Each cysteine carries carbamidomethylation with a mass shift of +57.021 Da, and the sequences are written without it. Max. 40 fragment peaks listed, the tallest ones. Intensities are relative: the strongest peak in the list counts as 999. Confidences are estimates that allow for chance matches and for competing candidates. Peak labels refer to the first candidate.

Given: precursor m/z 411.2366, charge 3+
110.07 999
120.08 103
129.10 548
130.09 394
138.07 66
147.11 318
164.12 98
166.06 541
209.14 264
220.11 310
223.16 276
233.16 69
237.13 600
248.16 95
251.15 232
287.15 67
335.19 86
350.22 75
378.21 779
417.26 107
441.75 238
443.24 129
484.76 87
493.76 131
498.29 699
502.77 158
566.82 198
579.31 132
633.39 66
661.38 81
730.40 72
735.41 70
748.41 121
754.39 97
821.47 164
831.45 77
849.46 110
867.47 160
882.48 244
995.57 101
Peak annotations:
y(1) 147.11
y(2) 248.16
y(3) 335.19
y(5) 579.31
y(6) 735.41
y(7) 882.48
y(7)²⁺ 441.75
y(8) 995.57
y(8)²⁺ 498.29
y(9)²⁺ 566.82
y(9)³⁺ 378.21
b(2) 237.13
b(3) 350.22
y(1)-H2O 129.10
y(1)-NH3 130.09
a(2) 209.14
int. HL-CO 223.16
int. HL 251.15
int. LFR 417.26
imm H 110.07
imm F 120.08
Best match: VHLFRPFSTK
Probability correct: 99%
Mods: none
Elemental formula: C59H90N16O13
Theoretical neutral mass: 1230.6873 Da
Precursor mass error: +0.5 ppm
Explained intensity: 72%
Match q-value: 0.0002
Order taken from the database: P6-F7

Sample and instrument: The proteins were cleaved with trypsin. Measured on Orbitrap Exploris 480 (HCD).